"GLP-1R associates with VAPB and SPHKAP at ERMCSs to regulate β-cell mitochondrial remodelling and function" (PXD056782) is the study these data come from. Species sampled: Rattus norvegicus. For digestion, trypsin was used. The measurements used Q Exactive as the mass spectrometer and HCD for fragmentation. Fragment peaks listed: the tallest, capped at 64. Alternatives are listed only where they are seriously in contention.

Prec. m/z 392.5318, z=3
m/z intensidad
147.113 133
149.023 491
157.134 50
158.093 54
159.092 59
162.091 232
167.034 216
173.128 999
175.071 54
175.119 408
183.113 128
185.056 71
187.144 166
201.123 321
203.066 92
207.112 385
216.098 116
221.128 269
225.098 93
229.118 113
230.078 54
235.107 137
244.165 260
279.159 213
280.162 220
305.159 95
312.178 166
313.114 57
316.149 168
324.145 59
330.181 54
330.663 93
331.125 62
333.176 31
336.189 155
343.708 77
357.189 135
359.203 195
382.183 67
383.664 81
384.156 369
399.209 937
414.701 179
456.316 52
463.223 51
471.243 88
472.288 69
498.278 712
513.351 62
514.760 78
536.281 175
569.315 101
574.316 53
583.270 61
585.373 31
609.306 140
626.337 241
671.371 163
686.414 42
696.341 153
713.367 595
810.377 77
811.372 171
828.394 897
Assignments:
  175.119 y1+
  312.178 y2+
  399.209 y3+
  498.278 y4+
  626.337 y5+
  713.367 y6+
  357.189 y6++
  828.394 y7+
  414.701 y7++
  471.243 y8++
  514.760 y9++
  235.107 b2+
  463.223 b4+
  158.093 y1-NH3+
  382.183 y3-NH3+
  609.306 y5-NH3+
  305.159 y5-NH3++
  696.341 y6-NH3+
  810.377 y7-H2O+
  811.372 y7-NH3+
  330.181 b3-H2O+
  207.112 a2+
  173.128 internal-SL-CO
  175.071 internal-DS-CO
  183.113 internal-SL-H2O
  185.056 internal-DS-H2O
  201.123 internal-SL
  203.066 internal-DS
  216.098 internal-SQ
  225.098 internal-SH
  229.118 internal-LD
  313.114 internal-DSQ-H2O
  316.149 internal-SLD
  331.125 internal-DSQ
What it could be:
1) FSLDSQVSHR, 0.99
Precursor error: +0.4 ppm
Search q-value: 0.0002